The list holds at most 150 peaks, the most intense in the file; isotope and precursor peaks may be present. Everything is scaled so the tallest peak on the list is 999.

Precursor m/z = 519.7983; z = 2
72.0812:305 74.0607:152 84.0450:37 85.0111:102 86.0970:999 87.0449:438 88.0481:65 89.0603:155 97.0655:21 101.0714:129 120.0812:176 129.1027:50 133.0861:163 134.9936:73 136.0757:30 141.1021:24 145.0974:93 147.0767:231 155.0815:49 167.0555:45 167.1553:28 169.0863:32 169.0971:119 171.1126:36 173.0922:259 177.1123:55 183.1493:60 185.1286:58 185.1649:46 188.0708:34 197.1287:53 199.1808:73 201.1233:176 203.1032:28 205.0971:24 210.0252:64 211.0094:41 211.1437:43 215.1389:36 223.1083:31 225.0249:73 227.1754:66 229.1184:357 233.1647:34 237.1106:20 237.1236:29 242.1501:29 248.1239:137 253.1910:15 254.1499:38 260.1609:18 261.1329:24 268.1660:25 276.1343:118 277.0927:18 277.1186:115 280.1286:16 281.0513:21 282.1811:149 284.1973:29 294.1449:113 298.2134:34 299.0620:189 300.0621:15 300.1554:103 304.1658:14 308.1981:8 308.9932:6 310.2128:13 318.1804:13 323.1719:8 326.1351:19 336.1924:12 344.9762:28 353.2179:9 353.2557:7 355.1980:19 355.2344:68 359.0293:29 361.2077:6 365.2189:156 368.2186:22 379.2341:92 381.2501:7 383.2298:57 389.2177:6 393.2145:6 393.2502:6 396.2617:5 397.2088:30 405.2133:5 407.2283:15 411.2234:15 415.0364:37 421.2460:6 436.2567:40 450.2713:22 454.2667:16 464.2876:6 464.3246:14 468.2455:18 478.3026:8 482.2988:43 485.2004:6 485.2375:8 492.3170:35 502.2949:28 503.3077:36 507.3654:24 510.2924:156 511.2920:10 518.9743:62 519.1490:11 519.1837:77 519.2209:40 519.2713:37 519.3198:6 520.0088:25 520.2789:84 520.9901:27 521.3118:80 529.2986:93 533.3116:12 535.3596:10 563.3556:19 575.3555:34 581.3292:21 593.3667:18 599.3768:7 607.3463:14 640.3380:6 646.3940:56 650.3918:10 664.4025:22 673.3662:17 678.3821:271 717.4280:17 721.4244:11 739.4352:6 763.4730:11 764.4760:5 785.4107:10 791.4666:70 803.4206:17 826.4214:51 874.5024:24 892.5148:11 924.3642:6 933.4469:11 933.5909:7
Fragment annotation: 72.0812 immonium V | 74.0607 immonium T | 84.0450 immonium E-H2O | 86.0970 immonium L/I | 147.0767 y2 | 201.1233 a2 | 229.1184 b2 | 248.1239 y3 | 282.1811 int APL | 300.1554 b3 | 308.1981 int PLP | 361.2077 y4 | 379.2341 int APLP | 383.2298 int PAIT | 397.2088 b4 | 411.2234 int EAPL | 454.2667 int PAITA | 482.2988 a5 | 492.3170 int PLPAI | 510.2924 b5 | 511.2920 b5 13C | 529.2986 y6 | 593.3667 int PLPAIT | 607.3463 b6 | 650.3918 a7 | 678.3821 b7 | 721.4244 y8-H2O | 739.4352 y8 | 763.4730 a8 | 764.4760 a8 13C | 791.4666 b8 | 874.5024 b9-H2O | 892.5148 b9
Top candidate: VEAPLPAITAG
Match probability: 0.99
Modified residues: none
Molecular formula: C47H79N11O15
Bond coverage: 8 of 10
Measured neutral mass: 1037.582 Da

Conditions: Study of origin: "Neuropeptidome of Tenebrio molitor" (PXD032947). The sample was obtained from Tenebrio molitor. Protease treatment was omitted before the peptides were measured. Instrument used: Q Exactive.